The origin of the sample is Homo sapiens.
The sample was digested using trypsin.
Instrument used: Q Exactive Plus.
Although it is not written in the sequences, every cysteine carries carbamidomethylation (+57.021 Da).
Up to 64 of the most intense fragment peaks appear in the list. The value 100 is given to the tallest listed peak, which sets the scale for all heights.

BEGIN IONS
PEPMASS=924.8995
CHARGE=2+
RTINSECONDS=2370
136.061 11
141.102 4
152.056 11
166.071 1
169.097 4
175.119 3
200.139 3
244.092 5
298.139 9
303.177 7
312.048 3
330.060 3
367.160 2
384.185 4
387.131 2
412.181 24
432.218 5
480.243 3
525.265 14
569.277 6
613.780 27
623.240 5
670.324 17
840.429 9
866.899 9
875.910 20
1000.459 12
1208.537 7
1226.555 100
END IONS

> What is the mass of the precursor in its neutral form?
Neutral mass = 2 × (m/z − 1.00728) = 1847.784 Da.

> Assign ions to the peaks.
{"y1 +R": 175.119, "y2 +Q": 303.177, "y3 +E": 432.218, "y4 +H": 569.277, "y5 +T": 670.324, "y7 +GI": 840.429, "y8 +C": 1000.459, "y10 +PE": 1226.555, "y10^2": 613.780, "b5": 623.240, "y10-H2O": 1208.537, "b2-H3PO4": 169.097, "b3-H3PO4": 298.139, "b4-H3PO4": 412.181, "b5-H3PO4": 525.265, "precursor-H3PO4^2": 875.910, "internal EN": 244.092, "internal PEC": 387.131}

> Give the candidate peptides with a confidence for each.
- S[+79.9663]VENLPECGITHEQR - 0.99

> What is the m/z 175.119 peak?
The annotation at m/z 175.119 is y1, which stands for the last residue (R), charge 1+.

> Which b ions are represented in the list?
b5.

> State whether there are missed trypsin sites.
Missed sites: 0.

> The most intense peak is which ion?
The annotation at m/z 1226.555 is y10, which stands for the last 10 residues (PECGITHEQR), charge 1+.